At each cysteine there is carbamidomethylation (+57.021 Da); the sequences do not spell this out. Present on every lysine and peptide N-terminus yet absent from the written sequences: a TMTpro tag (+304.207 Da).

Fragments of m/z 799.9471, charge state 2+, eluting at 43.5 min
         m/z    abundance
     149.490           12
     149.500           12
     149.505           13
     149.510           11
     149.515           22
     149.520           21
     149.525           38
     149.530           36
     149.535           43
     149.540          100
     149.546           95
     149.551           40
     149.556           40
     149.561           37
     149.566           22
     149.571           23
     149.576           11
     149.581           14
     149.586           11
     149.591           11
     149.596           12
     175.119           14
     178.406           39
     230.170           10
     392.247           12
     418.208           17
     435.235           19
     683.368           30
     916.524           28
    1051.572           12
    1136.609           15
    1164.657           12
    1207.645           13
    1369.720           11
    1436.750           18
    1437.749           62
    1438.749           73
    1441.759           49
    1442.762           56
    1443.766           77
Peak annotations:
175.119 → y(1)
392.247 → b(1)
418.208 → y(3)-NH3
435.235 → y(3)
683.368 → b(4)
916.524 → y(8)
1051.572 → b(8)
1136.609 → y(10)
1164.657 → b(9)
1207.645 → y(11)
Suggested sequence: SAGYPGTLIPYR
Conf.: very likely, 90%
Molecular formula: C68[13C]7H116N16[15N]2O20; Error: +0.5 ppm; Share of listed intensity explained: 14%; Bonds covered: 6 of 11; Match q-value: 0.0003; Protein match: Dehydrogenase/reductase SDR family member 11 (DHRS11, Q6UWP2); Protein positions: 57-68; Species: Homo sapiens

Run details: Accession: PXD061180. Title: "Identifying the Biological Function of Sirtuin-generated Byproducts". Species: Homo sapiens. Proteins were digested with trypsin. Acquisition details: instrument Orbitrap Fusion Lumos, fragmentation HCD.